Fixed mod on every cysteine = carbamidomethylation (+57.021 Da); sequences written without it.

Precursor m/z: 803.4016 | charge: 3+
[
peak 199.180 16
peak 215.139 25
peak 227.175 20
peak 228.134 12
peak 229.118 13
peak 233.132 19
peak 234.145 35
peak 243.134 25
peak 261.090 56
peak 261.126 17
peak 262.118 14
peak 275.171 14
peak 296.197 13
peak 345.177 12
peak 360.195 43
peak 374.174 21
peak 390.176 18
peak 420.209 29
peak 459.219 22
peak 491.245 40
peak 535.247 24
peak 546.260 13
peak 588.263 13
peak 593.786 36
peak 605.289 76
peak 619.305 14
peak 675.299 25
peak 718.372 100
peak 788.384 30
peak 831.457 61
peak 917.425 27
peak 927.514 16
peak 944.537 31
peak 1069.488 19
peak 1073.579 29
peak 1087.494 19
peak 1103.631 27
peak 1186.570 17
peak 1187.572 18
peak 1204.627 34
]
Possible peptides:
  M[Oxidation]LVGEELESTVMELIINAGESK	99%
Modified residues: oxidation on M1
Share of listed intensity explained: 82%
Cleavages seen: 15 of 21
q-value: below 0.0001
Measured neutral mass: 2407.183 Da
Peak annotations: 199.180 -> internal LI-CO | 215.139 -> internal EL-CO | 227.175 -> internal LI | 228.134 -> internal IN | 233.132 -> a2 | 234.145 -> y2 | 243.134 -> internal EL | 261.090 -> internal ME | 261.126 -> b2 | 296.197 -> b3-CH4SO | 345.177 -> y3-H2O | 360.195 -> b3 | 374.174 -> internal MEL | 420.209 -> y4 | 491.245 -> y5 | 546.260 -> b5 | 588.263 -> y6-NH3 | 605.289 -> y6 | 675.299 -> b6 | 718.372 -> y7 | 788.384 -> b7 | 831.457 -> y8 | 917.425 -> b8 | 927.514 -> y9-NH3 | 944.537 -> y9 | 1073.579 -> y10 | 1087.494 -> b10-H2O | 1186.570 -> b11-H2O | 1187.572 -> b11-H2O isotope | 1204.627 -> y11

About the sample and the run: The specimen is from Aliivibrio salmonicida LFI1238. The sample: strain: LFI1238; medium: minimal medium with 1% beta-chitin as sole carbon source; time: mid-exponential phase. Proteolytic enzyme: trypsin. The spectra come from Q Exactive, and fragmentation was by HCD.